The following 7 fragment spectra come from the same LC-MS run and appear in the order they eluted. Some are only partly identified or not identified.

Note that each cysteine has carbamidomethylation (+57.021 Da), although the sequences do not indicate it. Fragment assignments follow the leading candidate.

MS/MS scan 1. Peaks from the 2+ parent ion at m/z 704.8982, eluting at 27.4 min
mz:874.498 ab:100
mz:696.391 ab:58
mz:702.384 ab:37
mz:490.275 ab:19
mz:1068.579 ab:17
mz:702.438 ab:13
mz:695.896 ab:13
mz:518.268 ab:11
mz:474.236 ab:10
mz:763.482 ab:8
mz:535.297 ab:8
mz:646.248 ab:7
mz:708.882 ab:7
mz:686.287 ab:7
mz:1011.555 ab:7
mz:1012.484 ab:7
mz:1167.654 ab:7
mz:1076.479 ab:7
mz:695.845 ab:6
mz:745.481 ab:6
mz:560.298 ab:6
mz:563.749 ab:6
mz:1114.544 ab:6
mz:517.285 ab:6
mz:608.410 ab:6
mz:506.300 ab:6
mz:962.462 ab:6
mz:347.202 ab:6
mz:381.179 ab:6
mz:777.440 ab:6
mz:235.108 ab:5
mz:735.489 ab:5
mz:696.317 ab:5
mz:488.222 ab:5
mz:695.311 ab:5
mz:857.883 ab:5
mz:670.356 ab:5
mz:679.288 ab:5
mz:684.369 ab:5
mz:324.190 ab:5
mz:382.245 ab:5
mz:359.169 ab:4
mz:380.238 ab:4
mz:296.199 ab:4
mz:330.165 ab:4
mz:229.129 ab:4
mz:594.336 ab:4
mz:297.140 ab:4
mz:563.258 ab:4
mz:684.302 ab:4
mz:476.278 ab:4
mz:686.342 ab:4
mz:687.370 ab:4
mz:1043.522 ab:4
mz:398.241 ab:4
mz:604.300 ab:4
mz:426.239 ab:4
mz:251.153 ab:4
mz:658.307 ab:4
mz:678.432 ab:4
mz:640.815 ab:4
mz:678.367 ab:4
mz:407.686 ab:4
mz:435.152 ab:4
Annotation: 476.278 y4 | 777.440 y7 +STI | 874.498 y8 +P | 1011.555 y9 +H | 1068.579 y10 +G | 1167.654 y11 +V | 398.241 b4 | 535.297 b5 +H | 324.190 b3-NH3 | 517.285 b5-H2O | 518.268 b5-NH3 | 695.896 parent-H2O²⁺ | 696.391 parent-NH3²⁺
Candidate: QIVGHPSTILTSR 0.99
Modified residues: none
Theoretical neutral mass: 1407.7834 Da
Neutral mass: 1407.782 Da

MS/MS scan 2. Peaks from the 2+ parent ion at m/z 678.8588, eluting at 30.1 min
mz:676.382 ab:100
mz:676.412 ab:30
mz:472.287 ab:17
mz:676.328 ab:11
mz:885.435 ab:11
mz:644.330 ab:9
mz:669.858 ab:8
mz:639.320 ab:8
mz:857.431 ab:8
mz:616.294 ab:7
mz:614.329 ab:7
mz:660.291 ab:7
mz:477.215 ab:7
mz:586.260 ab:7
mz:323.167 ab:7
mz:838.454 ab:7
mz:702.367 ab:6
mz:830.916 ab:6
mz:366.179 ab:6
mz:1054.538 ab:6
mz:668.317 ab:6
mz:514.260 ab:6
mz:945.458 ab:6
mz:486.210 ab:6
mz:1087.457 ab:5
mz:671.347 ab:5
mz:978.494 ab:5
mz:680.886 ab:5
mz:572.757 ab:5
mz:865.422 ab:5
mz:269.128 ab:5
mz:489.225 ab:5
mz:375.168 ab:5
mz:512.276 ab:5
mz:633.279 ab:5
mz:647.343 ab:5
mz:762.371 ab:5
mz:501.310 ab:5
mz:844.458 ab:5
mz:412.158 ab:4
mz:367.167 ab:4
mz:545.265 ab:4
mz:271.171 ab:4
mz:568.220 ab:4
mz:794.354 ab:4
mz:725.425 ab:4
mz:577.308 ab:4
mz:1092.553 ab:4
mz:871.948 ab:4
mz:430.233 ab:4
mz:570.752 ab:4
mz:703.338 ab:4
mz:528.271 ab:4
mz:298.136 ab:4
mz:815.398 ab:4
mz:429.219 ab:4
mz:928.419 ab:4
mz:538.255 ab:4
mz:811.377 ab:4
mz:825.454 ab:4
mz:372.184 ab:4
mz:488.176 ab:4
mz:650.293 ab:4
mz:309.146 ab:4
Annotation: 472.287 y4 | 614.329 y10²⁺ | 514.260 b4 | 885.435 b7 +ELE | 271.171 y2-NH3 | 825.454 y7-H2O | 1054.538 y9-NH3 | 269.128 b2-NH3 | 857.431 a7 | 669.858 parent-H2O²⁺
Candidate: ERVEELEPSIR 0.90
Modified residues: none
Theoretical neutral mass: 1355.7045 Da
Neutral mass: 1355.703 Da

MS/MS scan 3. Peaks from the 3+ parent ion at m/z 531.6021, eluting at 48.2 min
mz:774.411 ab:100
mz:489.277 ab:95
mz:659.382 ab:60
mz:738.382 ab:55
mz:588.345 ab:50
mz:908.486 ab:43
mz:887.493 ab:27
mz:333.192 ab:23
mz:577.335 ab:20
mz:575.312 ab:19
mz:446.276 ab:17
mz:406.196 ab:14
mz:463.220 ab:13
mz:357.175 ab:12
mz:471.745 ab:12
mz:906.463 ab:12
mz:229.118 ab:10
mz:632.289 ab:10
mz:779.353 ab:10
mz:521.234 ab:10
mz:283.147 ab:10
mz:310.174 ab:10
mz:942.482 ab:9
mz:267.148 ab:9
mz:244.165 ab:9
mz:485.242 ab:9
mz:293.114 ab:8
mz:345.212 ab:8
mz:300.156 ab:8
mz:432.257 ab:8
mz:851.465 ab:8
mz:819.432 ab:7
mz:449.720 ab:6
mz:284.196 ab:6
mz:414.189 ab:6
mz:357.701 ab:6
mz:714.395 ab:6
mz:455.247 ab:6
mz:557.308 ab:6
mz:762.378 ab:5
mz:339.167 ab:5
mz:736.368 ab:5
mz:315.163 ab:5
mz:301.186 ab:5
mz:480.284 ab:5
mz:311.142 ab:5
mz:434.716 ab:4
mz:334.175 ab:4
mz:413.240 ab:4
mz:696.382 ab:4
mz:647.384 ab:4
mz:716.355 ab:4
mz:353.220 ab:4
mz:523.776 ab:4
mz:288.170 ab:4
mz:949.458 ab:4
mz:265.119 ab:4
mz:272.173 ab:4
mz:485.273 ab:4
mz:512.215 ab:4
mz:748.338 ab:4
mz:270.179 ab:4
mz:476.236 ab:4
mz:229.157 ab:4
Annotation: 310.174 y2 +YK | 480.284 y4 +AV | 577.335 y5 +P | 714.395 y6 +H | 357.701 y6²⁺ | 942.482 y8 +PM | 471.745 y8²⁺ | 267.148 a2
Candidate: FFQLDPMHPAVYK 0.90
Modified residues: none
Theoretical neutral mass: 1591.7857 Da
Neutral mass: 1591.784 Da

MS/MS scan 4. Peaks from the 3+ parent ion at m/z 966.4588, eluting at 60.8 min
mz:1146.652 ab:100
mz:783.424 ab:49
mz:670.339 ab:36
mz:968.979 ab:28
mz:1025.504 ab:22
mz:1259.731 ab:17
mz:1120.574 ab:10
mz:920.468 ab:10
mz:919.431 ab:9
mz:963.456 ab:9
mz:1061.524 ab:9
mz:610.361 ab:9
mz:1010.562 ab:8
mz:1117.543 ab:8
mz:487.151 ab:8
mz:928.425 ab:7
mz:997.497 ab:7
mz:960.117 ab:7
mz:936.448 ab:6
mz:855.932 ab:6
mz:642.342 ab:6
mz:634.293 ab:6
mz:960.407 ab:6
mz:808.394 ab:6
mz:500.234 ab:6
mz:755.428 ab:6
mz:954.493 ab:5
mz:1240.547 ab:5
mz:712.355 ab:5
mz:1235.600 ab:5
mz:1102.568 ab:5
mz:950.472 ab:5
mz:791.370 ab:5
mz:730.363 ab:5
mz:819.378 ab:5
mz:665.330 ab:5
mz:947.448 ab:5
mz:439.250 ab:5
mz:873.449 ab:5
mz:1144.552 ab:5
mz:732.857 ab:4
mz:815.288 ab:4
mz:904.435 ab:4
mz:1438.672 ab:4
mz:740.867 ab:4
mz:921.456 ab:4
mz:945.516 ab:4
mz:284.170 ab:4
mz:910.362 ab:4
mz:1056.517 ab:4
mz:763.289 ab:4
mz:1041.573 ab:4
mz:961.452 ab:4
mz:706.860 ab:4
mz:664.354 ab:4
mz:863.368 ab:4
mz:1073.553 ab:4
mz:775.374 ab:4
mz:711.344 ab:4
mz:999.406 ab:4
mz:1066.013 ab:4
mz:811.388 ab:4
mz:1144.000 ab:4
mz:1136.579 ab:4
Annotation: 284.170 y2 +HK | 610.361 y5 +NLV | 1010.562 y9 | 706.860 y12²⁺ +CEL | 439.250 b4 | 811.388 b7 +NEE | 963.456 y16-NH3²⁺
Candidate: LPEVNEEGSQWTDCELTDAINLVHK 0.90
Modified residues: only the fixed ones
Theoretical neutral mass: 2896.3549 Da
Neutral mass: 2896.355 Da

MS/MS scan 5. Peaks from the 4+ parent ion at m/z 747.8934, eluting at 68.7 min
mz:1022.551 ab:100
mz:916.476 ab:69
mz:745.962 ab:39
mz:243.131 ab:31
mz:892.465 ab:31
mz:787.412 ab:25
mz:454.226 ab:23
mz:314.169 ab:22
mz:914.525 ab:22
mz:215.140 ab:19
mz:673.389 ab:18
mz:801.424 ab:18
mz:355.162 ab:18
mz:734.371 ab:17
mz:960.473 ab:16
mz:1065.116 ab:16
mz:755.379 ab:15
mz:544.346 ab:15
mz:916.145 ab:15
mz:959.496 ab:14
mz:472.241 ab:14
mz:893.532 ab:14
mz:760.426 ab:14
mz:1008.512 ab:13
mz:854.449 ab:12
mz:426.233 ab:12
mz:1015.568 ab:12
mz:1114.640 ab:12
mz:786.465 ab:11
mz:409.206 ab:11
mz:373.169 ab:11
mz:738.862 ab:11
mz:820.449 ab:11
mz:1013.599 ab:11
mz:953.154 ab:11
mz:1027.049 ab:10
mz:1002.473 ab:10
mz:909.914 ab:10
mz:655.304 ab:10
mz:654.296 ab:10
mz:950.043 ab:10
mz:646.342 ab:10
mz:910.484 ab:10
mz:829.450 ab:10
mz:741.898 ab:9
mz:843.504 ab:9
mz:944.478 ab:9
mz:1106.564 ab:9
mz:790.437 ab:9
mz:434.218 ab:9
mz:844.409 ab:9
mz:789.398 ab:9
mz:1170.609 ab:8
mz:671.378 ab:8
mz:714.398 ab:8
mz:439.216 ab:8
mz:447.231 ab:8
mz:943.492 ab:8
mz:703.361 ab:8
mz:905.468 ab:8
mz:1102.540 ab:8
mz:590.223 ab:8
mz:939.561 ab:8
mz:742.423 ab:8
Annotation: 544.346 y5 | 673.389 y6 +E | 786.465 y7 +L | 914.525 y8 +Q | 1013.599 y9 +V | 893.532 y16²⁺ | 1015.568 y18²⁺ +ED | 1065.116 y19²⁺ +V | 1114.640 y20²⁺ +V | 892.465 y24³⁺ | 916.145 y25³⁺ +A | 243.131 b2 +LE | 314.169 b3 +A | 215.140 a2
Candidate: LEADGDCVVEDVRPVLHAVQLELANVK 0.90
Modified residues: only the fixed ones
Theoretical neutral mass: 2987.5386 Da
Neutral mass: 2987.544 Da

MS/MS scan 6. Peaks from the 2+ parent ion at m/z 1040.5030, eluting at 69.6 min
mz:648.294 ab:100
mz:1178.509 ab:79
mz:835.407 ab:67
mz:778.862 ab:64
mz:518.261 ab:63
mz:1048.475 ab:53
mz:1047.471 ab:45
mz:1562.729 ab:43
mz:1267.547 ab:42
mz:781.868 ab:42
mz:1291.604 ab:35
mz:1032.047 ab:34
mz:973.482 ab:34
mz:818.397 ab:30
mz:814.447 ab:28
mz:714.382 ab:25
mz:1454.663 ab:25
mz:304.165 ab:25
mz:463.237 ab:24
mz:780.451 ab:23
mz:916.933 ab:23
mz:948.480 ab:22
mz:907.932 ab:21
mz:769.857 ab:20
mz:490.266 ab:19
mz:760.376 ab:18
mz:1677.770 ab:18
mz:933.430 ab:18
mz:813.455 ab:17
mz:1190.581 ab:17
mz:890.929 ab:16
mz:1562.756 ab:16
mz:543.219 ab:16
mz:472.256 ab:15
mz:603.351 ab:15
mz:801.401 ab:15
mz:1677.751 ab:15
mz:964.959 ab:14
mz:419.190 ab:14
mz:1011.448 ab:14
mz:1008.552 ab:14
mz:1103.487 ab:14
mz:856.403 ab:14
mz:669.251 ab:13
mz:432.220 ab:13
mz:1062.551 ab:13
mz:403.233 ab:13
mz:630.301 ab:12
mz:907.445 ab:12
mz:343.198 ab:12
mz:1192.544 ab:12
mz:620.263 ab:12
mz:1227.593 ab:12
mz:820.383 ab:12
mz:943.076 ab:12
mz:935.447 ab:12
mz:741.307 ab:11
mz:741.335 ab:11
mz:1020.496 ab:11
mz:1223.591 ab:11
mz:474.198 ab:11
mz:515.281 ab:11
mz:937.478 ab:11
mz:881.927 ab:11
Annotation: 463.237 y4 | 741.307 y6 +M[Oxidation]M | 1267.547 y10 | 1562.729 y13 +PVV | 781.868 y13²⁺ | 1677.770 y14 +D | 304.165 b3 +GFV | 403.233 b4 +V | 518.261 b5 +D | 714.382 b7 +PV | 813.455 b8 +V | 490.266 a5
Candidate: GFVVDPVVYSYLM[Oxidation]MGCVK 0.55; else GFVVDPVVYSYLMM[Oxidation]GCVK 0.35
Neutral mass: 2078.991 Da

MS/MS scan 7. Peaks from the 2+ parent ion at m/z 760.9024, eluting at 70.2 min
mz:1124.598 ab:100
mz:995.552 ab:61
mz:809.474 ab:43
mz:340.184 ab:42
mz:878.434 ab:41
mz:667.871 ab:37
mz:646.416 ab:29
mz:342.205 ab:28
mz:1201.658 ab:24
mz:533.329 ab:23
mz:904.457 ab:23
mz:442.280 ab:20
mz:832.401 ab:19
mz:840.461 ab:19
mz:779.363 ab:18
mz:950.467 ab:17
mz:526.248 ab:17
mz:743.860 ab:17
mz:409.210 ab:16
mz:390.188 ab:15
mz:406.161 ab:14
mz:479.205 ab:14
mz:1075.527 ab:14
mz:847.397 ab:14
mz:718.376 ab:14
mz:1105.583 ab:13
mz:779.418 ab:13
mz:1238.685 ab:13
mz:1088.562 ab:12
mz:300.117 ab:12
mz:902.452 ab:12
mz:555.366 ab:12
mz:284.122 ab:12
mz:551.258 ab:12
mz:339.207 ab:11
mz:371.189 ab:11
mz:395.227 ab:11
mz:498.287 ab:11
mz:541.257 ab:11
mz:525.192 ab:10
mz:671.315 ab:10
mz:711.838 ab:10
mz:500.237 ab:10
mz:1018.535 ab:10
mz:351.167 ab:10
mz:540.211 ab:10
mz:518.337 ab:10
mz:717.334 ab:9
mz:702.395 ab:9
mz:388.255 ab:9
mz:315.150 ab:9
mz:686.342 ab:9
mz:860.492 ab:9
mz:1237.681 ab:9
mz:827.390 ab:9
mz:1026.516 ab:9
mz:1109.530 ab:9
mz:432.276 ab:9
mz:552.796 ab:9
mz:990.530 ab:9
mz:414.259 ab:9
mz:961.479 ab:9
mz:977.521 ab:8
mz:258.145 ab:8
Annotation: 432.276 y4 | 533.329 y5 +T | 646.416 y6 +L | 809.474 y7 +Y | 995.552 y8 +W | 498.287 y8²⁺ | 1124.598 y9 +E | 1237.681 y10 +I | 667.871 y11²⁺ +P | 284.122 b3 +DAP | 526.248 b5 +IE | 340.184 int PIE | 1238.685 y10+i
Candidate: DAPIEWYLTTALK 0.99
Modified residues: none
Theoretical neutral mass: 1519.7922 Da
Neutral mass: 1519.790 Da

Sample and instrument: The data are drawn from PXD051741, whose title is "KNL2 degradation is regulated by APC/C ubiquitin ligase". Sample species: Arabidopsis thaliana. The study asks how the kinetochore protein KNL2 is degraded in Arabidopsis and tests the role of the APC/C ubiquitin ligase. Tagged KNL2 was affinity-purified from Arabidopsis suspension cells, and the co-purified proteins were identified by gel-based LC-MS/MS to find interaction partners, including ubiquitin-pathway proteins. Experimental condition: extract: IgG bead affinity purification, in-gel tryptic digest. Protease: trypsin. Mass spectrometer used: maXis.